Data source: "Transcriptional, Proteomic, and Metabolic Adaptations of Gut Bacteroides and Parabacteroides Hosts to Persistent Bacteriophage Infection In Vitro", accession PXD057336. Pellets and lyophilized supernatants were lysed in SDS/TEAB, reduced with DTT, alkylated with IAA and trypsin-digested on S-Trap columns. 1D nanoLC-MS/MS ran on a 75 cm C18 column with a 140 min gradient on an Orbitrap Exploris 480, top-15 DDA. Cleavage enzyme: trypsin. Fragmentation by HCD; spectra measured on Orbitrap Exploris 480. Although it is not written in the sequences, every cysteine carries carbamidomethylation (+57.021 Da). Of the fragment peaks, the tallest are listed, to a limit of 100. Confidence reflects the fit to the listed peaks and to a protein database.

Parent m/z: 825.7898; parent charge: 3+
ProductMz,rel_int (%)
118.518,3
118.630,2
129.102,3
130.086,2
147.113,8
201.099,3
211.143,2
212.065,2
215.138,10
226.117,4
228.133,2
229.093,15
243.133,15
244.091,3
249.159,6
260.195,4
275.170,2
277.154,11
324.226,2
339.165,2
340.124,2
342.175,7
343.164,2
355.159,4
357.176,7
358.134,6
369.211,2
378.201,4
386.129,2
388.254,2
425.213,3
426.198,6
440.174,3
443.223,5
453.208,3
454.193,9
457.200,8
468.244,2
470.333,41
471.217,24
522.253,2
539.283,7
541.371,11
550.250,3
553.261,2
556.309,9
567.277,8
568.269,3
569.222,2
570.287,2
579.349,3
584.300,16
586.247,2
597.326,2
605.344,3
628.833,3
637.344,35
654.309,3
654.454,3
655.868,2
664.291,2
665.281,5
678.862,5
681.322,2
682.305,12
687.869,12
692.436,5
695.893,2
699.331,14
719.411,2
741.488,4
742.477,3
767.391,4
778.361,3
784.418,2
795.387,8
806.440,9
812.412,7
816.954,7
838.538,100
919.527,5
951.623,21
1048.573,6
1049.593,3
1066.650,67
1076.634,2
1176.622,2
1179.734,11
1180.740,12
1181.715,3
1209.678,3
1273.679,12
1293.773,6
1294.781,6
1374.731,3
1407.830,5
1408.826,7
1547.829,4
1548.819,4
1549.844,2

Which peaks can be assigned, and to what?
147.113 = y1 +K; 260.195 = y2 +I; 470.333 = y4 +PL; 541.371 = y5 +A; 654.454 = y6 +L; 741.488 = y7 +S; 838.538 = y8 +P; 951.623 = y9 +L; 1066.650 = y10 +D; 1179.734 = y11 +I; 1293.773 = y12 +N; 1407.830 = y13 +N; 129.102 = y1-18; 130.086 = y1-17; 695.893 = y13-17^2+; 324.226 = int(PLI); 339.165 = int(VEQ-18); 340.124 = int(ENN-18); 342.175 = int(NNI); 343.164 = int(NID); 357.176 = int(VEQ); 358.134 = int(ENN); 369.211 = int(PSLA); 457.200 = int(NNID); 471.217 = int(IENN); 579.349 = int(PSLAPL); 1180.740 = y11 iso1; 1294.781 = y12 iso1; 1408.826 = y13 iso1

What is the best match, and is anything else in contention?
AVEQIERIENNIDLPSLAPLIK (90%)